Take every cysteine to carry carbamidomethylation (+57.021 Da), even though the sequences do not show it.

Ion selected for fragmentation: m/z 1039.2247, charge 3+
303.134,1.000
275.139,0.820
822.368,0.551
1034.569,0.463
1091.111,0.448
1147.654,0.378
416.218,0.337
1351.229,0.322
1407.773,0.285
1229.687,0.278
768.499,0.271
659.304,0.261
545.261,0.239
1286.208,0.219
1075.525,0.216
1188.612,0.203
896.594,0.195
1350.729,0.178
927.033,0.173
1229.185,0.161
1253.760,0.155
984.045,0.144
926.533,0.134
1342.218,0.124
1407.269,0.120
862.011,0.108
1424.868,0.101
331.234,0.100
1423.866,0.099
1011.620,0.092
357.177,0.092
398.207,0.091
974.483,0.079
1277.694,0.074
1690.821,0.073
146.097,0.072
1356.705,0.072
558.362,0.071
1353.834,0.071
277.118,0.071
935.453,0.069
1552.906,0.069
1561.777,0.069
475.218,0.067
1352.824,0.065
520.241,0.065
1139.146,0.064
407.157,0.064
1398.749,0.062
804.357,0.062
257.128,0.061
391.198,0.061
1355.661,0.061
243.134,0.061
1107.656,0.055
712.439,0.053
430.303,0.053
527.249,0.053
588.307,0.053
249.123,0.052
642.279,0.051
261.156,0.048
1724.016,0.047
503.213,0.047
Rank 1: [Delta:H(2)C(2)]-EFLENYLLTDEGLEAVNKDKPLGAVALK (0.90)
PTMs: an acetaldehyde adduct on the N-terminus | Precursor mass error: +1.1 ppm | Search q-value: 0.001 | From protein: Maltose/maltodextrin-binding periplasmic protein (malE, P0AEX9) | Protein's organism: Escherichia coli | Measured neutral mass: 3114.652 Da
What each peak is: {"243.134": "internal LE", "275.139": "a2", "303.134": "b2", "331.234": "y3", "357.177": "internal LEN", "391.198": "internal NYL", "398.207": "b3-18", "407.157": "internal ENY", "416.218": "b3", "430.303": "y4", "520.241": "internal LENY", "527.249": "b4-18", "545.261": "b4", "558.362": "y6", "642.279": "b5-17", "659.304": "b5", "712.439": "y14^2", "768.499": "y8", "804.357": "b6-18", "822.368": "b6", "862.011": "y17^2", "896.594": "y9", "926.533": "y18^2", "927.033": "y18^2 13C", "935.453": "b7", "984.045": "y19^2", "1011.620": "y10", "1034.569": "y20^2", "1091.111": "y21^2", "1139.146": "y22-17^2", "1147.654": "y22^2", "1229.185": "y23^2", "1229.687": "y23^2 13C", "1253.760": "y12", "1277.694": "y24-17^2", "1286.208": "y24^2", "1342.218": "y25-17^2", "1350.729": "y25^2", "1351.229": "y25^2 13C", "1352.824": "y13", "1353.834": "y13 13C", "1398.749": "y26-17^2", "1407.269": "y26^2", "1407.773": "y26^2 13C", "1423.866": "y14", "1424.868": "y14 13C", "1552.906": "y15"}

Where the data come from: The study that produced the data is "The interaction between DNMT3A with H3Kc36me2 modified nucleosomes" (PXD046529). Species of origin: Homo sapiens. Recorded for this sample: material: recombinant DNMT3A1 (1-427) in complex with H3Kc36me2 nucleosomes; treatment: EDC/sulfo-NHS cross-linking; extract: gel bands above DNMT3A1 1-427, tryptic digest. Proteins were proteolysed with trypsin. MS/MS acquired on Orbitrap Fusion Lumos.